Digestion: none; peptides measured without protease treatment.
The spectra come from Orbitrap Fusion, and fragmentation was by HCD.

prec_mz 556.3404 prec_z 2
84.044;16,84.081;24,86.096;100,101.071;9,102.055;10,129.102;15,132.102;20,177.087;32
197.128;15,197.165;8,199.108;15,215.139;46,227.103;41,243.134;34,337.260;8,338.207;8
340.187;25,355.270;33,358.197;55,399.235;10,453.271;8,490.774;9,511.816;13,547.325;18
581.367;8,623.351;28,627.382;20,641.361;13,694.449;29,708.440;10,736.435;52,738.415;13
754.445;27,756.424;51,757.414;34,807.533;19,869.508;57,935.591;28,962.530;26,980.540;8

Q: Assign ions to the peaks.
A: y2 +SA = 177.087, y7 = 757.414, b3 +KLL = 355.270, b5 +PE = 581.367, b6 +I = 694.449, b7 +L = 807.533, b8 +Q = 935.591, b9++ +S = 511.816, b3-H2O = 337.260, int LPE = 340.187, int LLPE = 453.271, imm(E-H2O) = 84.044, imm(K-NH3) = 84.081, imm(L/I) = 86.096, imm(Q) = 101.071, imm(E) = 102.055

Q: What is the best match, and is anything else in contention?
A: KLLPEILQSA
P(correct): 99%
Other possibilities: none

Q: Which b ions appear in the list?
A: b3, b5, b6, b7, b8 and b9.

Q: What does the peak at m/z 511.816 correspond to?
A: m/z 511.816 corresponds to b9++, i.e. the first 9 residues (KLLPEILQS), charge 2+.

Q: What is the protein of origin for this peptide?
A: Transmembrane protein 135 (TMEM135, Q86UB9), residues 63 to 72.